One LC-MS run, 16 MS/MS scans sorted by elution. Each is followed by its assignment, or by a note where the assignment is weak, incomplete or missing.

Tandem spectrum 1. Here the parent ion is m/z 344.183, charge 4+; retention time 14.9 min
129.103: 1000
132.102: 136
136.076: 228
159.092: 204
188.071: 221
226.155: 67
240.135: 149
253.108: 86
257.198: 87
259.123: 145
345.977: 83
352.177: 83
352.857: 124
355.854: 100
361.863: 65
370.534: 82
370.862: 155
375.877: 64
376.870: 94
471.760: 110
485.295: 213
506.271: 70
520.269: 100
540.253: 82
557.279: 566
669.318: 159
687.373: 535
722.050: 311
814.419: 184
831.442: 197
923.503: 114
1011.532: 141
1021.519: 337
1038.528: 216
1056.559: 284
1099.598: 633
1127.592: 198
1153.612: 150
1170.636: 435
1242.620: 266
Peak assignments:
1099.598	a9
557.279	b4
1056.559	b8
1242.620	b10
1127.592	b9
814.419	b6
132.102	y1
352.857	b8^3
471.760	b7^2
520.269	b8-NH3^2
540.253	b4-NH3
What it could be:
#1 RERDEKKNADL: 99%
Bonds covered: 6 of 10
Protein: Protein PRRC2C (PRRC2C, Q9Y520)

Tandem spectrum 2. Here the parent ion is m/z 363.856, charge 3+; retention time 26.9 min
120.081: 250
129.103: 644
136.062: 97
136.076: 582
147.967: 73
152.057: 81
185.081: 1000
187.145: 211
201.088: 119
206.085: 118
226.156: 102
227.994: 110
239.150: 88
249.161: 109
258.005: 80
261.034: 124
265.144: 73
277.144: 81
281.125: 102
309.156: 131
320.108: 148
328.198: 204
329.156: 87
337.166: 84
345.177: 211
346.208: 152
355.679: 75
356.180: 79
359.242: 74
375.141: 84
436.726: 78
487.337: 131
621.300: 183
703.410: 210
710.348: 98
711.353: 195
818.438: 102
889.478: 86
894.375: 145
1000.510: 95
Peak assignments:
703.410	y6
487.337	y4
201.088	b2
818.438	y7
1000.510	y9-H2O
889.478	y8
436.726	y8-NH3^2
359.242	y3
What it could be:
#1 AEADSEKARL: 90%
Bonds covered: 5 of 9
Protein: Outer dense fiber protein 2 (ODF2, Q5BJF6)

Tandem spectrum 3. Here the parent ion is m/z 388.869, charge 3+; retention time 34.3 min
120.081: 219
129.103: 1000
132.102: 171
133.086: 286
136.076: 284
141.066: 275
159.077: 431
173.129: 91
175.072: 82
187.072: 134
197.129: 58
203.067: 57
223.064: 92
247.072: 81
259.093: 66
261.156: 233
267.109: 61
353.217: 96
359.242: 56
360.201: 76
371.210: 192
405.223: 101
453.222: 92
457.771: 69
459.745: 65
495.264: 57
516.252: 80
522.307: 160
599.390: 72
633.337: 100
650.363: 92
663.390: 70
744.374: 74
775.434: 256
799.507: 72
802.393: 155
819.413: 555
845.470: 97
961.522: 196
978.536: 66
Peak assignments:
159.077	a2
132.102	y1
187.072	b2
453.222	b8^2
799.507	y7-CH4SO
599.390	y5-CH4SO
663.390	y5
978.536	y8
What it could be:
#1 GEDSLKKM[+15.9949]QL: 90%
Bonds covered: 4 of 9
Protein: KH domain-containing RNA-binding protein QKI (QKI, Q96PU8)

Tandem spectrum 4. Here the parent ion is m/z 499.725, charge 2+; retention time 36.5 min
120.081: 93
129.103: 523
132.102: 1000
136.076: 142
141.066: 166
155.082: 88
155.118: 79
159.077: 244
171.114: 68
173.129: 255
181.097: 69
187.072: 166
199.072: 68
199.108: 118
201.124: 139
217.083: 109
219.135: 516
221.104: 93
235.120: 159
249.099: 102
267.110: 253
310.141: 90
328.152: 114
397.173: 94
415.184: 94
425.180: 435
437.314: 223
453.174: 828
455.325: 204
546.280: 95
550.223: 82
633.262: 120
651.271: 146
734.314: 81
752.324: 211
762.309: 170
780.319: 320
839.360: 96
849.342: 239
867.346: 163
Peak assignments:
132.102	y1
453.174	b4
219.135	y2
425.180	a4
780.319	b7
267.110	int EH
159.077	a2
849.342	b8-H2O
752.324	a7
762.309	b7-H2O
187.072	b2
867.346	b8
235.120	int HP
651.271	b6
201.124	y2-H2O
633.262	b6-H2O
199.108	int PT
328.152	int PTE
217.083	int ES
249.099	int EH-H2O
839.360	a8
546.280	y5
415.184	int PTES
310.141	int PTE-H2O
550.223	b5
181.097	int PT-H2O
199.072	int ES-H2O
171.114	int PT-CO
What it could be:
#1 GEEHPTESL: 99%
Bonds covered: 6 of 8
Protein: Sushi, nidogen and EGF-like domain-containing protein 1 (SNED1, Q8TER0)

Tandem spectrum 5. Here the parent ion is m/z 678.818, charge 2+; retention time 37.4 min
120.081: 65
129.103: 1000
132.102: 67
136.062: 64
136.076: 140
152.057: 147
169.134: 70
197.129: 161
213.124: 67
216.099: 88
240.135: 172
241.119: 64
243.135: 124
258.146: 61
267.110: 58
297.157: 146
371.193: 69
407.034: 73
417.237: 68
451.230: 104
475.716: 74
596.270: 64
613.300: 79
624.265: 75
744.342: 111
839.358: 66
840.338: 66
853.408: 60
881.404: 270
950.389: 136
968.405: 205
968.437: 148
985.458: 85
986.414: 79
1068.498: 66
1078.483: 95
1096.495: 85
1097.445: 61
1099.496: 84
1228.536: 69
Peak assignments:
881.404	b7
968.405	y8-H2O
240.135	b2-H2O
968.437	b8
243.135	y2-H2O
744.342	b6
1078.483	b9-H2O
216.099	int SQ
1096.495	b9
1099.496	y9
986.414	y8
613.300	y5
475.716	b8-H2O^2
1228.536	y10
371.193	y3-H2O
132.102	y1
1068.498	a9
241.119	b2-NH3
596.270	y5-NH3
258.146	b2
853.408	a7
267.110	int EH
What it could be:
#1 KELDEEHSQEL: 99%
Bonds covered: 8 of 10
Protein: STE20-like serine/threonine-protein kinase (SLK, Q9H2G2)

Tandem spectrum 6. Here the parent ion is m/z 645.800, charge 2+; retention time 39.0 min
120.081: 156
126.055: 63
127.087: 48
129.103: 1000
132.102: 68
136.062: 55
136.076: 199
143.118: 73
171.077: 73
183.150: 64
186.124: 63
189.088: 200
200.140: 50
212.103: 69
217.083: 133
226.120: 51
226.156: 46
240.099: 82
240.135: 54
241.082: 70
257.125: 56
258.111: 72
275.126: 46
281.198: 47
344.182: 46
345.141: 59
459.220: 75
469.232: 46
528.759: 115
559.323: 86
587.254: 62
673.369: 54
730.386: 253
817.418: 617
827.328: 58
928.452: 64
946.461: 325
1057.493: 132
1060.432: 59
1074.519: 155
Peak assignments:
817.418	y8
946.461	y9
730.386	y7
189.088	a2
1074.519	y10
217.083	b2
1057.493	y10-NH3
528.759	y10-H2O^2
559.323	y5
240.099	int EQ-H2O
258.111	int EQ
132.102	y1
928.452	y9-H2O
345.141	b3
1060.432	b10
673.369	y6
What it could be:
#1 SEQESGNGRDVL: 99%
Bonds covered: 8 of 11
Protein: Transformation/transcription domain-associated protein (TRRAP, Q9Y4A5)

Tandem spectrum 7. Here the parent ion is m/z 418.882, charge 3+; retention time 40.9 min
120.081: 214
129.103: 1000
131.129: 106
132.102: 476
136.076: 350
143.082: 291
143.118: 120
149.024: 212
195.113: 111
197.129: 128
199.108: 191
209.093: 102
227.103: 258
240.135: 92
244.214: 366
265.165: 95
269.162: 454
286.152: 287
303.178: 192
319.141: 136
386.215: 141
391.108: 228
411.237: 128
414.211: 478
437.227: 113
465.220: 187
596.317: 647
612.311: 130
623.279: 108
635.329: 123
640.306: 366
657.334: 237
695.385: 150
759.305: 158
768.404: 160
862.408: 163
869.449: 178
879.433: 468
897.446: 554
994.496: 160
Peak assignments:
897.446	b7
414.211	b3
132.102	y1
879.433	b7-H2O
640.306	b5
286.152	b2
869.449	a7
994.496	b8
768.404	b6
386.215	a3
612.311	a5
623.279	b5-NH3
What it could be:
#1 REQPEKEPEL: 99%
Bonds covered: 7 of 9
Protein: Eukaryotic translation initiation factor 3 subunit A (EIF3A, Q14152)

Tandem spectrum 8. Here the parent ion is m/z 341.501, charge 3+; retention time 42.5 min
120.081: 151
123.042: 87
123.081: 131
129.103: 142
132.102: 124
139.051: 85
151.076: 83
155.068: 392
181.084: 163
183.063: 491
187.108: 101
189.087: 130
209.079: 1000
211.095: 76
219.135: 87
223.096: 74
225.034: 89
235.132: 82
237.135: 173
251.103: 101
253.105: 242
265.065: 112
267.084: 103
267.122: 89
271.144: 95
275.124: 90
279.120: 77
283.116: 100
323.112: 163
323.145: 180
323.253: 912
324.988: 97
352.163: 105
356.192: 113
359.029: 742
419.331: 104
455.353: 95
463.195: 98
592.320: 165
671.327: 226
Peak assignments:
237.135	b2
132.102	y1
352.163	b3
219.135	y2
What it could be:
#1 HVDHVESSL: 90%
Bonds covered: 4 of 8
Protein: Calmin (CLMN, Q96JQ2)

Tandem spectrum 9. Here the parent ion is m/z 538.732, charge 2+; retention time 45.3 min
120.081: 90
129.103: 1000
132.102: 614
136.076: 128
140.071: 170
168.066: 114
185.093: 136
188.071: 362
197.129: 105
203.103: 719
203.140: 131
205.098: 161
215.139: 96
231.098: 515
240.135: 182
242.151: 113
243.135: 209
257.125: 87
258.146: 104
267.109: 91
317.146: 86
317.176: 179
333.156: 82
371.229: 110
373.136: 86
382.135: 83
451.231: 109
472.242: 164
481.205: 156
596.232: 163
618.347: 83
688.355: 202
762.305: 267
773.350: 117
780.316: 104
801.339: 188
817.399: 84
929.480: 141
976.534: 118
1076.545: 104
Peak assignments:
132.102	y1
596.232	b5
481.205	b4
780.316	b7-H2O
215.139	y2-CH4SO
267.109	b2
382.135	b3
What it could be:
#1 HEDVDTTM[+15.9949]L: 99%
Bonds covered: 5 of 8
Protein: Sestrin-3 (SESN3, P58005)

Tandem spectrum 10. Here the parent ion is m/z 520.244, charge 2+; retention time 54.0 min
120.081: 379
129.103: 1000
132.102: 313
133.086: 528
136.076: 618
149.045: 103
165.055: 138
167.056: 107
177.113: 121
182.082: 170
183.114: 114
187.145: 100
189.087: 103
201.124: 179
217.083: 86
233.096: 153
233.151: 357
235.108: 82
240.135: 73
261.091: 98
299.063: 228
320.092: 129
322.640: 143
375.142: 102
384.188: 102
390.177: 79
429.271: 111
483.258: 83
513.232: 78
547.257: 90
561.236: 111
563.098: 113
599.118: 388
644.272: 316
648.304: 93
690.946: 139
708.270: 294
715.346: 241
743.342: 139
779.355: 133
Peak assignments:
233.151	y2
644.272	b6-CH4SO
132.102	y1
708.270	b6
233.096	a2
743.342	b7-CH4SO
561.236	b5
261.091	b2
What it could be:
#1 MEKGDM[+15.9949]VTL: 99%
Bonds covered: 5 of 8
Protein: Acireductone dioxygenase (ADI1, Q9BV57)

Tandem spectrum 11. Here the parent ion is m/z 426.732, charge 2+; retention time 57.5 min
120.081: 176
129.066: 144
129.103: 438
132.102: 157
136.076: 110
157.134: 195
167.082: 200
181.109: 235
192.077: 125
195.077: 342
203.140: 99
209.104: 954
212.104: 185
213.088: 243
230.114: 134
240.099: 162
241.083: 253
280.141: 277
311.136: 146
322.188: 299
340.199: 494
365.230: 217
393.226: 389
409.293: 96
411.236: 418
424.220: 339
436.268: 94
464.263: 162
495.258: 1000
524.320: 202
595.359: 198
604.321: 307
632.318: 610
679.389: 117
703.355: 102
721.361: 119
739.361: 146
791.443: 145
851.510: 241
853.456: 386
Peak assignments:
495.258	b5-H2O
209.104	int AH
632.318	b6-H2O
340.199	y3
411.236	y4
393.226	y4-H2O
424.220	b4-H2O
322.188	y3-H2O
280.141	int AHA
241.083	b2-NH3
181.109	int AH-CO
524.320	y5
595.359	y6
240.099	b2-H2O
132.102	y1
311.136	b3-H2O
230.114	a2
721.361	b7
703.355	b7-H2O
203.140	y2
What it could be:
#1 QEALAHAL: 99%
Bonds covered: 6 of 7
Protein: Nuclear mitotic apparatus protein 1 (NUMA1, Q14980)

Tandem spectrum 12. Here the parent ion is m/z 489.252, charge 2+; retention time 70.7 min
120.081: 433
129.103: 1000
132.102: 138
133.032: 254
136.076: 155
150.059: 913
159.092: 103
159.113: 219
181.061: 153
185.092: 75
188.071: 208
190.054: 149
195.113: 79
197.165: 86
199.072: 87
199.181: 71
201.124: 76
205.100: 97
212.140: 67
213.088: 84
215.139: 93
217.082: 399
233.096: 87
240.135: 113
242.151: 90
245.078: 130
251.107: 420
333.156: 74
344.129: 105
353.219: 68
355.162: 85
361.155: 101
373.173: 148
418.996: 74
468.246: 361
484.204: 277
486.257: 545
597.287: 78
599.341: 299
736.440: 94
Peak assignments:
150.059	y1
486.257	b4
251.107	y2
217.082	a2
468.246	b4-H2O
599.341	b5
373.173	b3
245.078	b2
361.155	y3-H2O
242.151	int LQ
233.096	y2-H2O
355.162	b3-H2O
What it could be:
#1 DEKLLQTM: 99%
Bonds covered: 6 of 7

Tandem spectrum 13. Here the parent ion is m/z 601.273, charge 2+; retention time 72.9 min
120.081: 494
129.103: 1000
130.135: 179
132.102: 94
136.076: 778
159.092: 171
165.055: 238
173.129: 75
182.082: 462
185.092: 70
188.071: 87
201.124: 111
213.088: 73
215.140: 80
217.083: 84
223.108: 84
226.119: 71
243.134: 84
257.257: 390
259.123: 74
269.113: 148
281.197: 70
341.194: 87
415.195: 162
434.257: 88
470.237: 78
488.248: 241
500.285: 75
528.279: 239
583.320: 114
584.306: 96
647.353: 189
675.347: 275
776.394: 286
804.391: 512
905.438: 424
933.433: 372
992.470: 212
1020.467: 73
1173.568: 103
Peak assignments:
136.076	Imm-Y
804.391	b6
120.081	Imm-F
182.082	y1
905.438	a7
933.433	b7
776.394	a6
675.347	b5
528.279	b4
992.470	a8
647.353	a5
415.195	b3
269.113	y2
217.083	int ES
243.134	int EI
215.140	int EI-CO
500.285	a4
1020.467	b8
What it could be:
#1 REEIFEESY: 99%
Bonds covered: 6 of 8

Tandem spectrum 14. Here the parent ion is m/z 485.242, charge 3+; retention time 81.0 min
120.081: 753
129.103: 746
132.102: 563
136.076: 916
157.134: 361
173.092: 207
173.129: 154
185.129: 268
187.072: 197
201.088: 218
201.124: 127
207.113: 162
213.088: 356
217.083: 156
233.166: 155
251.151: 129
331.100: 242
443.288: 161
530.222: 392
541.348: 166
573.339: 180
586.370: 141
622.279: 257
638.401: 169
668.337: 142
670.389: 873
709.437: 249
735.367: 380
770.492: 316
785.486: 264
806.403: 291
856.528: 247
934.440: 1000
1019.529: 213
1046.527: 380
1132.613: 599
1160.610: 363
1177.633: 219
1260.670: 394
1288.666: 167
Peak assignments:
934.440	b7
120.081	Imm-F
1132.613	a9
1260.670	a10
530.222	b4
1160.610	b9
1288.666	b10
What it could be:
#1 REEDFTRILQM[+15.9949]: 45%

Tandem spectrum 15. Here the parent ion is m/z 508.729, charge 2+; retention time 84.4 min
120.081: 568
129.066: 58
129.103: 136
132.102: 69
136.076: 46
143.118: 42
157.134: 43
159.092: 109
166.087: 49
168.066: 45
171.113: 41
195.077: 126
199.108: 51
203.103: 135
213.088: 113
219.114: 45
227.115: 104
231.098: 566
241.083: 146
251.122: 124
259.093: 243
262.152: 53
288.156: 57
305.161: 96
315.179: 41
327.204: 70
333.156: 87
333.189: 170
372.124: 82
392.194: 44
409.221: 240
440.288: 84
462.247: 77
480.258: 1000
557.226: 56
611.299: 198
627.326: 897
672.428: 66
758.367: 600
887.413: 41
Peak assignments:
480.258	y4
627.326	y5
758.367	y6
120.081	Imm-F
231.098	a2
259.093	b2
409.221	y3
241.083	b2-H2O
305.161	y2-NH3
372.124	b3-H2O
462.247	y4-H2O
166.087	y1
219.114	int FA
392.194	y3-NH3
315.179	int ASR
887.413	y7
What it could be:
#1 EEMFASRF: 99%
Bonds covered: 6 of 7

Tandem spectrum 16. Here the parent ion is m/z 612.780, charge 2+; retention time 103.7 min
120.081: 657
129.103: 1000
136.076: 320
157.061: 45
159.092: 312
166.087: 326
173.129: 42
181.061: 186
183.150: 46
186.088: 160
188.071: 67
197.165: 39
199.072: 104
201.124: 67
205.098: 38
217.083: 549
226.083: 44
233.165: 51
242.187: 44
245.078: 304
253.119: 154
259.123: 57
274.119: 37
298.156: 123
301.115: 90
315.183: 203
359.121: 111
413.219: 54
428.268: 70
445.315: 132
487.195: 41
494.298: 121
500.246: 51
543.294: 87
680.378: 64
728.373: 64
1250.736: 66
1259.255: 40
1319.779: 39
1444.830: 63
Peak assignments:
120.081	Imm-F
217.083	a2
166.087	y1
159.092	Imm-W
245.078	b2
315.183	int WK
186.088	int NA
253.119	y2
494.298	y4
359.121	b3
301.115	int NAD
543.294	int DWKL
428.268	int WKL
201.124	int LS
680.378	y5
242.187	int KL
173.129	int LS-CO
487.195	int NADW
What it could be:
#1 DENADWKLSF: 99%
Bonds covered: 6 of 9
Protein: Follistatin-related protein 1 (FSTL1, Q12841)

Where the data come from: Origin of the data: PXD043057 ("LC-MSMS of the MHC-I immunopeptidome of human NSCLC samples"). The sample originates from Homo sapiens. Experimental condition: material: lung tumor tissue; clinical group: non-small cell lung carcinoma; extract: MHC class I immunoprecipitation (W6/32), eluted peptides. Keep in mind that nobody digested this sample with a protease before measuring it. Which instrument? orbitrap.